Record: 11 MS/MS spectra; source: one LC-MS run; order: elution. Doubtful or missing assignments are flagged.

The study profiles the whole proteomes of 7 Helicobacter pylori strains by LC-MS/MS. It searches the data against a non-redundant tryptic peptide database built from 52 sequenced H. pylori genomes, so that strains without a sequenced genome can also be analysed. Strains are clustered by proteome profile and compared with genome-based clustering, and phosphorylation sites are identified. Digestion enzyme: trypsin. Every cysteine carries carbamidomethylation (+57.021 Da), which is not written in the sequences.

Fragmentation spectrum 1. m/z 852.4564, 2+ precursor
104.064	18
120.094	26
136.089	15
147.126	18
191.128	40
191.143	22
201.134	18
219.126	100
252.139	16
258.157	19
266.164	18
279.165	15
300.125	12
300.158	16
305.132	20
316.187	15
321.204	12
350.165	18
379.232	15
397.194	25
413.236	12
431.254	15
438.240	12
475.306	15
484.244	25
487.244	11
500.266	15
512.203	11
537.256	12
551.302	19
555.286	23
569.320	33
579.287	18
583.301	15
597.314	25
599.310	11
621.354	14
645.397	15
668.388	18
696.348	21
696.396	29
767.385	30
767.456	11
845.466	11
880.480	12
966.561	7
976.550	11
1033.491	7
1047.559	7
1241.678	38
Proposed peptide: AFMLPPAMSLVALSQK
P(correct): 90%
Modifications: none
Formula: C78H130N18O20S2
Theoretical neutral mass: 1702.9150 Da
Error: -9.8 ppm
Matched intensity: 12%
Annotation:
104.064	18	none
120.094	26	none
136.089	15	none
147.126	18	none
191.128	40	none
191.143	22	none
201.134	18	none
219.126	100	none
252.139	16	none
258.157	19	none
266.164	18	none
279.165	15	none
300.125	12	none
300.158	16	none
305.132	20	none
316.187	15	none
321.204	12	none
350.165	18	b3
379.232	15	none
397.194	25	none
413.236	12	none
431.254	15	none
438.240	12	none
475.306	15	y4
484.244	25	none
487.244	11	none
500.266	15	none
512.203	11	none
537.256	12	none
551.302	19	none
555.286	23	none
569.320	33	none
579.287	18	none
583.301	15	none
597.314	25	none
599.310	11	none
621.354	14	y12²⁺
645.397	15	y6
668.388	18	none
696.348	21	none
696.396	29	none
767.385	30	none
767.456	11	none
845.466	11	none
880.480	12	none
966.561	7	none
976.550	11	y9
1033.491	7	none
1047.559	7	y10
1241.678	38	y12

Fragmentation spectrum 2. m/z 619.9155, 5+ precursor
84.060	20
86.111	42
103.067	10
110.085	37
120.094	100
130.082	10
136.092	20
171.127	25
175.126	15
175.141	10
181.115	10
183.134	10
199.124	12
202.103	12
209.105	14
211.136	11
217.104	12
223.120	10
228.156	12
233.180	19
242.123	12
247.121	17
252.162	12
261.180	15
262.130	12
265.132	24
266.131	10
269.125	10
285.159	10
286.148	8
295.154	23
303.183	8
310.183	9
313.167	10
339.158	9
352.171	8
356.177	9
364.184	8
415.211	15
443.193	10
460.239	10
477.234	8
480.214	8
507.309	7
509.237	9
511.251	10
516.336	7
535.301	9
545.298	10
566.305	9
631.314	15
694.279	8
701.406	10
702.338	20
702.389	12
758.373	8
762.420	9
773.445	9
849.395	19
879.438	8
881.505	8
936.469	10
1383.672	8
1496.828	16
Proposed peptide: EYPTPTNFQFLFNLGLRAHFASTMHR
P(correct): 60%
Annotation:
84.060	20	none
86.111	42	none
103.067	10	none
110.085	37	none
120.094	100	none
130.082	10	none
136.092	20	none
171.127	25	none
175.126	15	none
175.141	10	none
181.115	10	none
183.134	10	none
199.124	12	none
202.103	12	none
209.105	14	none
211.136	11	none
217.104	12	none
223.120	10	none
228.156	12	none
233.180	19	none
242.123	12	none
247.121	17	none
252.162	12	none
261.180	15	none
262.130	12	none
265.132	24	none
266.131	10	none
269.125	10	none
285.159	10	none
286.148	8	none
295.154	23	y2-NH3
303.183	8	none
310.183	9	none
313.167	10	none
339.158	9	none
352.171	8	none
356.177	9	none
364.184	8	none
415.211	15	none
443.193	10	none
460.239	10	none
477.234	8	none
480.214	8	none
507.309	7	none
509.237	9	none
511.251	10	none
516.336	7	none
535.301	9	none
545.298	10	none
566.305	9	none
631.314	15	y5
694.279	8	none
701.406	10	none
702.338	20	y6
702.389	12	none
758.373	8	none
762.420	9	none
773.445	9	none
849.395	19	y7
879.438	8	y15²⁺
881.505	8	none
936.469	10	none
1383.672	8	y12
1496.828	16	y13

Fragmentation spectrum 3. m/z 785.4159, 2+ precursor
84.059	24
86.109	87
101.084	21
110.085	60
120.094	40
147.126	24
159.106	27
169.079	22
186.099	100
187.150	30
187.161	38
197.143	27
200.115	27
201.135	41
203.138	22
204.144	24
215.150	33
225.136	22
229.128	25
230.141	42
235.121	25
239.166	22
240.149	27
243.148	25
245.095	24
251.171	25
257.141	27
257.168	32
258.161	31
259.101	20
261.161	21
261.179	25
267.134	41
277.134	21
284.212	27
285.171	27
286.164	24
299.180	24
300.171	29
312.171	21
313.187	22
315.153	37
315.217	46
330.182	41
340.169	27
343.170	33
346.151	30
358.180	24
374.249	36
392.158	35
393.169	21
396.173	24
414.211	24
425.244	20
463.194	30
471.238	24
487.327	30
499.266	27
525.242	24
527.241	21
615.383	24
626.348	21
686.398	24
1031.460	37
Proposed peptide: ANVWANEVAQILGGK
P(correct): 90%
Modifications: none
Formula: C70H112N20O21
Theoretical neutral mass: 1568.8311 Da
Error: -8.8 ppm
Matched intensity: 12%
Annotation:
84.059	24	none
86.109	87	none
101.084	21	none
110.085	60	none
120.094	40	none
147.126	24	none
159.106	27	none
169.079	22	none
186.099	100	none
187.150	30	none
187.161	38	none
197.143	27	none
200.115	27	none
201.135	41	none
203.138	22	none
204.144	24	none
215.150	33	none
225.136	22	none
229.128	25	none
230.141	42	none
235.121	25	none
239.166	22	none
240.149	27	none
243.148	25	y3-H2O
245.095	24	none
251.171	25	none
257.141	27	none
257.168	32	a3
258.161	31	none
259.101	20	none
261.161	21	y3
261.179	25	none
267.134	41	none
277.134	21	none
284.212	27	none
285.171	27	none
286.164	24	none
299.180	24	none
300.171	29	none
312.171	21	none
313.187	22	none
315.153	37	none
315.217	46	none
330.182	41	none
340.169	27	none
343.170	33	none
346.151	30	none
358.180	24	none
374.249	36	y4
392.158	35	none
393.169	21	none
396.173	24	none
414.211	24	none
425.244	20	none
463.194	30	none
471.238	24	b4
487.327	30	y5
499.266	27	none
525.242	24	b5-NH3
527.241	21	none
615.383	24	y6
626.348	21	none
686.398	24	y7
1031.460	37	none

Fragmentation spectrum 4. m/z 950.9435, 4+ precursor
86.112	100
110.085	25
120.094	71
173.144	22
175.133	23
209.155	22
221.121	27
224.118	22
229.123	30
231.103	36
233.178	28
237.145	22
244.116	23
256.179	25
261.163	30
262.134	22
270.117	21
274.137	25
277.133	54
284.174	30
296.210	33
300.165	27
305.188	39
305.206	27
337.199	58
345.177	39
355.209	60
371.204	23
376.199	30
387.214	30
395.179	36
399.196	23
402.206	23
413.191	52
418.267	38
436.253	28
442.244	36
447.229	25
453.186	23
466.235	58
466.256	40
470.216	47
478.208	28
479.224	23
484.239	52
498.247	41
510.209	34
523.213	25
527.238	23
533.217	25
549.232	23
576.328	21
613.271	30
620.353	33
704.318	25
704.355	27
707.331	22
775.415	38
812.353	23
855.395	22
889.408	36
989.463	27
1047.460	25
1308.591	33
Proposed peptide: [Gln->pyro-Glu]-QASITM[Oxidation]GPSGNGGAAGAFLDAALAQHVFNSANAGNDLSAK
P(correct): 60%
Annotation:
86.112	100	none
110.085	25	none
120.094	71	none
173.144	22	none
175.133	23	none
209.155	22	none
221.121	27	none
224.118	22	none
229.123	30	none
231.103	36	none
233.178	28	none
237.145	22	none
244.116	23	none
256.179	25	none
261.163	30	none
262.134	22	none
270.117	21	b3
274.137	25	none
277.133	54	none
284.174	30	none
296.210	33	none
300.165	27	none
305.188	39	y3
305.206	27	none
337.199	58	none
345.177	39	none
355.209	60	none
371.204	23	none
376.199	30	none
387.214	30	none
395.179	36	none
399.196	23	none
402.206	23	none
413.191	52	none
418.267	38	y4
436.253	28	none
442.244	36	none
447.229	25	none
453.186	23	none
466.235	58	b5-H2O
466.256	40	none
470.216	47	none
478.208	28	none
479.224	23	none
484.239	52	b5
498.247	41	none
510.209	34	none
523.213	25	none
527.238	23	none
533.217	25	none
549.232	23	none
576.328	21	none
613.271	30	b6-H2O
620.353	33	none
704.318	25	none
704.355	27	y7
707.331	22	none
775.415	38	y8
812.353	23	none
855.395	22	none
889.408	36	y9
989.463	27	none
1047.460	25	none
1308.591	33	y13

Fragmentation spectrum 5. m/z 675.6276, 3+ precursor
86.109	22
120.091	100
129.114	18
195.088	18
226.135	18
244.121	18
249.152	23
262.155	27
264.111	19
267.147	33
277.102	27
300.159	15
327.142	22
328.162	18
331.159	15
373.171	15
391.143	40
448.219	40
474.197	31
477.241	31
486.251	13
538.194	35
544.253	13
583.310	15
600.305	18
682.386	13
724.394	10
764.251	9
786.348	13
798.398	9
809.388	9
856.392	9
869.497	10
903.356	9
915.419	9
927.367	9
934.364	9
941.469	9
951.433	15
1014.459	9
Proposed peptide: M[Oxidation]ENFFNQFFENIGEDK
P(correct): 90%
Modifications: oxidation on M1
Formula: C91H125N21O30S
Theoretical neutral mass: 2023.8622 Da
Error: -0.6 ppm
Matched intensity: 32%
Annotation:
86.109	22	none
120.091	100	none
129.114	18	none
195.088	18	none
226.135	18	none
244.121	18	y2-H2O
249.152	23	none
262.155	27	none
264.111	19	none
267.147	33	none
277.102	27	none
300.159	15	internal IGE
327.142	22	none
328.162	18	none
331.159	15	none
373.171	15	y3-H2O
391.143	40	b3
448.219	40	y4
474.197	31	b4-CH4SO
477.241	31	none
486.251	13	none
538.194	35	b4
544.253	13	y5-NH3
583.310	15	none
600.305	18	none
682.386	13	none
724.394	10	none
764.251	9	none
786.348	13	y7-H2O
798.398	9	none
809.388	9	y13-NH3²⁺
856.392	9	none
869.497	10	none
903.356	9	none
915.419	9	none
927.367	9	b7
934.364	9	none
941.469	9	none
951.433	15	y8
1014.459	9	none

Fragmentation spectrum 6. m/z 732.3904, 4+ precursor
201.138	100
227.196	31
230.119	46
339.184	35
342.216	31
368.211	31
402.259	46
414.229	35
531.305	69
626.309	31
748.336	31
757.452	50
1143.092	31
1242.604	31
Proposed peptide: DIITQAPIDFEDVREVSLQLLENLR
P(correct): 60%
Annotation:
201.138	100	none
227.196	31	none
230.119	46	none
339.184	35	none
342.216	31	b3
368.211	31	none
402.259	46	y3
414.229	35	none
531.305	69	y4
626.309	31	none
748.336	31	none
757.452	50	y6
1143.092	31	y19²⁺
1242.604	31	none

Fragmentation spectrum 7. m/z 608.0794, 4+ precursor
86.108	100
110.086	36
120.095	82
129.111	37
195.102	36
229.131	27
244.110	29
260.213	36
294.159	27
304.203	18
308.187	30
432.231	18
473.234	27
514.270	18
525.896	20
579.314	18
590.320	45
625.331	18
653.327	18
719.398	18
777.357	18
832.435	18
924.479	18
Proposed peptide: GHLAEVLGFVENIFALETNDLK
P(correct): 60%
Annotation:
86.108	100	none
110.086	36	none
120.095	82	none
129.111	37	none
195.102	36	none
229.131	27	none
244.110	29	none
260.213	36	none
294.159	27	none
304.203	18	none
308.187	30	none
432.231	18	none
473.234	27	none
514.270	18	none
525.896	20	none
579.314	18	none
590.320	45	y5
625.331	18	b12-NH3²⁺
653.327	18	none
719.398	18	none
777.357	18	none
832.435	18	y7
924.479	18	b9

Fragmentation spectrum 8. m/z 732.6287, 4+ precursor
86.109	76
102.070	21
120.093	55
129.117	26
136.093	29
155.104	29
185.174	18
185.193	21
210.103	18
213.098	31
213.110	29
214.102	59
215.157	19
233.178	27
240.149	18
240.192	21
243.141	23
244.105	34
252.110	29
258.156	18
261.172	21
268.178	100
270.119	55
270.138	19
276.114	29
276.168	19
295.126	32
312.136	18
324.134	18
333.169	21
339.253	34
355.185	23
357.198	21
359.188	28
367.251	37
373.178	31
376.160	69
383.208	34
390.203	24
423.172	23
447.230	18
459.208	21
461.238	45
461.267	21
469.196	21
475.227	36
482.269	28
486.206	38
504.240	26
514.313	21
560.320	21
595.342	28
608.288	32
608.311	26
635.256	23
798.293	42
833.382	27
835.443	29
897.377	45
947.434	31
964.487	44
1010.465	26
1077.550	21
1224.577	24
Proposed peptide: FM[Oxidation]QPDYVLVIDPGLVFIENIFANEK
P(correct): 90%
Modifications: oxidation on M2
Formula: C138H207N29O39S
Theoretical neutral mass: 2926.4827 Da
Error: +1.0 ppm
Matched intensity: 26%
Annotation:
86.109	76	none
102.070	21	none
120.093	55	none
129.117	26	none
136.093	29	none
155.104	29	none
185.174	18	none
185.193	21	none
210.103	18	none
213.098	31	none
213.110	29	none
214.102	59	none
215.157	19	none
233.178	27	none
240.149	18	none
240.192	21	none
243.141	23	none
244.105	34	none
252.110	29	none
258.156	18	y2-H2O
261.172	21	none
268.178	100	none
270.119	55	none
270.138	19	none
276.114	29	none
276.168	19	none
295.126	32	none
312.136	18	none
324.134	18	none
333.169	21	none
339.253	34	none
355.185	23	none
357.198	21	none
359.188	28	none
367.251	37	none
373.178	31	y3-NH3
376.160	69	none
383.208	34	none
390.203	24	y3
423.172	23	b3
447.230	18	none
459.208	21	none
461.238	45	y4
461.267	21	none
469.196	21	none
475.227	36	internal PDYV
482.269	28	none
486.206	38	none
504.240	26	none
514.313	21	internal PGLVF
560.320	21	none
595.342	28	none
608.288	32	none
608.311	26	y5
635.256	23	b5
798.293	42	b6
833.382	27	b7-CH4SO
835.443	29	y7
897.377	45	b7
947.434	31	y8-NH3
964.487	44	y8
1010.465	26	b8
1077.550	21	y9
1224.577	24	none

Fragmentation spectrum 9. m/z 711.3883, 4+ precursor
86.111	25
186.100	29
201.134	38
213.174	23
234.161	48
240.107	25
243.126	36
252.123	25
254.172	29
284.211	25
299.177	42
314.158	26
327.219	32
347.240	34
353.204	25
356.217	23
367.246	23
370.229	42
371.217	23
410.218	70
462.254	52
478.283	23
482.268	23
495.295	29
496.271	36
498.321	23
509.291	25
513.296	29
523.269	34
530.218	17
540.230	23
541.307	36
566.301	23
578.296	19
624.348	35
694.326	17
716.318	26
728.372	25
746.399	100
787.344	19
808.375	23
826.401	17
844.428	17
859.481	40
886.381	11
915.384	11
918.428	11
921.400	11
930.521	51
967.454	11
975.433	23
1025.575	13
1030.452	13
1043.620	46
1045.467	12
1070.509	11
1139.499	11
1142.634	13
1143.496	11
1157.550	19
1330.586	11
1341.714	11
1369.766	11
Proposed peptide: EQIGITDSMLSVAQNIVLALGQVDLSK
P(correct): 90%
Modifications: none
Formula: C123H212N32O42S
Theoretical neutral mass: 2841.5158 Da
Error: +2.9 ppm
Matched intensity: 42%
Annotation:
86.111	25	none
186.100	29	none
201.134	38	none
213.174	23	none
234.161	48	none
240.107	25	b2-H2O
243.126	36	none
252.123	25	none
254.172	29	none
284.211	25	none
299.177	42	none
314.158	26	none
327.219	32	none
347.240	34	y3
353.204	25	none
356.217	23	none
367.246	23	none
370.229	42	none
371.217	23	none
410.218	70	b4-H2O
462.254	52	y4
478.283	23	none
482.268	23	none
495.295	29	none
496.271	36	none
498.321	23	none
509.291	25	none
513.296	29	y10-H2O²⁺
523.269	34	b5-H2O
530.218	17	none
540.230	23	none
541.307	36	b5
566.301	23	none
578.296	19	none
624.348	35	b6-H2O
694.326	17	none
716.318	26	none
728.372	25	y7-H2O
746.399	100	y7
787.344	19	none
808.375	23	none
826.401	17	b8-H2O
844.428	17	b8
859.481	40	y8
886.381	11	none
915.384	11	none
918.428	11	none
921.400	11	none
930.521	51	y9
967.454	11	none
975.433	23	b9
1025.575	13	y10-H2O
1030.452	13	none
1043.620	46	y10
1045.467	12	none
1070.509	11	b10-H2O
1139.499	11	none
1142.634	13	y11
1143.496	11	none
1157.550	19	b11-H2O
1330.586	11	none
1341.714	11	none
1369.766	11	y13

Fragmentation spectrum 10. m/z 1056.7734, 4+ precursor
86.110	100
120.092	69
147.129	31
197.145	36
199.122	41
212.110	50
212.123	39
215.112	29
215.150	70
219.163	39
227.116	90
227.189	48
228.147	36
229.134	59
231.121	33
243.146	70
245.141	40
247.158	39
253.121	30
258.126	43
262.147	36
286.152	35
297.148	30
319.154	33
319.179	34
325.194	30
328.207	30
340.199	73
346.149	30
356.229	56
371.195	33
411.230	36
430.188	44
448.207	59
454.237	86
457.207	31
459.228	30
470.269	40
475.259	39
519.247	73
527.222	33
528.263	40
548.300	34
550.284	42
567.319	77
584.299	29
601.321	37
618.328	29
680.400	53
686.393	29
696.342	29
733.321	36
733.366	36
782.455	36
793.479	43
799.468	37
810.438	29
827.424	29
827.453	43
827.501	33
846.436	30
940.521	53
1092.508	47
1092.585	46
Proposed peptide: FPNLELLLIESGGDNLSATFNPELADFTIFVIDVAEGDK
P(correct): 90%
Modifications: none
Formula: C193H295N43O63
Theoretical neutral mass: 4223.1202 Da
Error: -13.2 ppm
Matched intensity: 38%
Annotation:
86.110	100	none
120.092	69	none
147.129	31	none
197.145	36	none
199.122	41	none
212.110	50	none
212.123	39	none
215.112	29	none
215.150	70	none
219.163	39	none
227.116	90	b2-H2O
227.189	48	none
228.147	36	none
229.134	59	none
231.121	33	none
243.146	70	none
245.141	40	b2
247.158	39	none
253.121	30	none
258.126	43	none
262.147	36	y2
286.152	35	none
297.148	30	none
319.154	33	y3
319.179	34	none
325.194	30	internal PNL
328.207	30	none
340.199	73	none
346.149	30	none
356.229	56	none
371.195	33	none
411.230	36	internal PELA
430.188	44	y4-H2O
448.207	59	y4
454.237	86	b4-H2O
457.207	31	none
459.228	30	none
470.269	40	internal NLEL
475.259	39	internal FVID
519.247	73	y5
527.222	33	none
528.263	40	none
548.300	34	none
550.284	42	none
567.319	77	internal PNLEL
584.299	29	b5-NH3
601.321	37	b5
618.328	29	y6
680.400	53	internal PNLELL
686.393	29	none
696.342	29	none
733.321	36	y7
733.366	36	none
782.455	36	none
793.479	43	none
799.468	37	none
810.438	29	b7-NH3
827.424	29	none
827.453	43	b7
827.501	33	none
846.436	30	y8
940.521	53	b8
1092.508	47	none
1092.585	46	y10

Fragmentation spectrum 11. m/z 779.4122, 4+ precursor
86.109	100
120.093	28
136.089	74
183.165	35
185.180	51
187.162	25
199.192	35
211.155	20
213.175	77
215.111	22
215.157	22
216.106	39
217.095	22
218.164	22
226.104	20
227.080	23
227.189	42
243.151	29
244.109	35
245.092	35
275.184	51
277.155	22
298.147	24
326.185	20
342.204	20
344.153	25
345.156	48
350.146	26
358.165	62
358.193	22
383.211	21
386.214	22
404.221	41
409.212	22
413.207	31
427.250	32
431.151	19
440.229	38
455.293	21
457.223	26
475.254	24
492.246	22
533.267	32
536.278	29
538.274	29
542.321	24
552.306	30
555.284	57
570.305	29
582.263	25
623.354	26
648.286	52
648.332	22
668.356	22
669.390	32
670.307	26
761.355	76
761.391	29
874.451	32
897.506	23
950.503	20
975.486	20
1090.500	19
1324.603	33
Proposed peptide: VLLEDVIDPITNEILLYADTLIDEEGAK
P(correct): 90%
Modifications: none
Formula: C140H228N30O49
Theoretical neutral mass: 3113.6271 Da
Error: -2.4 ppm
Matched intensity: 32%
Annotation:
86.109	100	none
120.093	28	none
136.089	74	none
183.165	35	none
185.180	51	none
187.162	25	none
199.192	35	none
211.155	20	none
213.175	77	none
215.111	22	none
215.157	22	none
216.106	39	none
217.095	22	none
218.164	22	none
226.104	20	none
227.080	23	none
227.189	42	none
243.151	29	none
244.109	35	none
245.092	35	none
275.184	51	none
277.155	22	none
298.147	24	none
326.185	20	none
342.204	20	internal LID
344.153	25	none
345.156	48	none
350.146	26	none
358.165	62	internal LED
358.193	22	none
383.211	21	none
386.214	22	y4-H2O
404.221	41	y4
409.212	22	none
413.207	31	none
427.250	32	none
431.151	19	none
440.229	38	none
455.293	21	b4
457.223	26	internal LEDV
475.254	24	none
492.246	22	none
533.267	32	y5
536.278	29	none
538.274	29	none
542.321	24	a5
552.306	30	b5-H2O
555.284	57	internal PITNE
570.305	29	b5
582.263	25	none
623.354	26	none
648.286	52	y6
648.332	22	none
668.356	22	internal PITNEI
669.390	32	b6
670.307	26	none
761.355	76	y7
761.391	29	none
874.451	32	y8
897.506	23	b8
950.503	20	none
975.486	20	y9
1090.500	19	y10
1324.603	33	y12